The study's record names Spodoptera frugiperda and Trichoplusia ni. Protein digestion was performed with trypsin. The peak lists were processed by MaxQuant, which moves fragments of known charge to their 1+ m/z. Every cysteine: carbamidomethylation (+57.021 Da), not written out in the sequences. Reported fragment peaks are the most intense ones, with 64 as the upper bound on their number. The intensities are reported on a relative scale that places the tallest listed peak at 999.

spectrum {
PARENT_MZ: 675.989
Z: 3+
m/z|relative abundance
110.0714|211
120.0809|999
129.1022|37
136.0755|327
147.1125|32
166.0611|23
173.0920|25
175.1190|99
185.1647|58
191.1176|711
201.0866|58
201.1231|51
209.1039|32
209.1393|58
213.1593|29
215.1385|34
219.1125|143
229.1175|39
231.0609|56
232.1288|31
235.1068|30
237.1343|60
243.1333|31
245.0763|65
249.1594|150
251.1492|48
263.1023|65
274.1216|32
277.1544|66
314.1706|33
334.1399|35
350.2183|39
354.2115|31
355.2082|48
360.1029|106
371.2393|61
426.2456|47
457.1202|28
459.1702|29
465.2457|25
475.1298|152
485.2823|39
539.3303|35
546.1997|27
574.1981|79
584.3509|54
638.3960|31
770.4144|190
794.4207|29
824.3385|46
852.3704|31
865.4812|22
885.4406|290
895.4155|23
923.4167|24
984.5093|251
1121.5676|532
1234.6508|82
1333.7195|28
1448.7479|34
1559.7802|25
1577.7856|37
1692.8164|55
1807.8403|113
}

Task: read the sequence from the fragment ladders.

The 3+ precursor at m/z 675.989 corresponds to a neutral mass of 2024.945 Da.

y series read C-terminus first; origin at water plus a proton (19.018):
y1 175.1190: +156.1012 = R
y3 371.2393: +196.1203 = a gap that fits P + V (order open)
y4 485.2823: +114.0430 = N
y5 584.3509: +99.0686 = V
y(n) 770.4144: +186.0635 = a gap that fits W, or A + D, or E + G (order open)
y(n) 885.4406: +115.0262 = D
y(n) 984.5093: +99.0687 = V
y(n) 1121.5676: +137.0583 = H
y(n) 1234.6508: +113.0832 = L/I
y(n) 1333.7195: +99.0687 = V
y(n) 1448.7479: +115.0284 = D
y(n) 1577.7856: +129.0377 = E
y(n) 1692.8164: +115.0308 = D
y(n) 1807.8403: +115.0239 = D
From the last y ion to the whole peptide (MH+): 218.11 = a gap that fits A + F (order open)

Series: b; read from: N-terminus; start: a proton (1.007):
b2 219.1125: +218.1052 = a gap that fits A + F (order open)
b3 334.1399: +115.0274 = D

Reading, N- to C-terminus: {218.1052}DDEDVLHVD{186.0635}VN{196.1203}R (unresolved stretches are given as masses). I and L are not distinguished.

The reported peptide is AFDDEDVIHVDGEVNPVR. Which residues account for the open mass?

AF weighs 218.106, for the gap of 218.1052.
GE weighs 186.064, for the gap of 186.0635.
PV weighs 196.121, for the gap of 196.1203.
Whole peptide: calculated 2024.944 Da, measured 2024.945.

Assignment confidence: confident
Assigned peaks:
110.07,imm H
120.08,imm F
175.12,y1
185.16,internal-VI-CO
191.12,a2
201.12,internal-EV-CO
209.14,internal-HV-CO
213.16,internal-VI
219.11,b2
229.12,internal-EV
231.06,internal-DD
235.11,internal-FD-CO
237.13,internal-HV
245.08,internal-DE
251.15,internal-IH
263.10,internal-FD
334.14,b3
350.22,internal-VIH
354.21,y3-NH3
360.10,internal-DDE
371.24,y3
459.17,internal-DEDV
465.25,internal-DVIH
475.13,internal-DDED
485.28,y4
584.35,y5
770.41,y7
885.44,y8
895.42,y16-H2O 2+
984.51,y9
1121.57,y10
1234.65,y11
1333.72,y12
1448.75,y13
1559.78,y14-H2O
1577.79,y14
1692.82,y15
1807.84,y16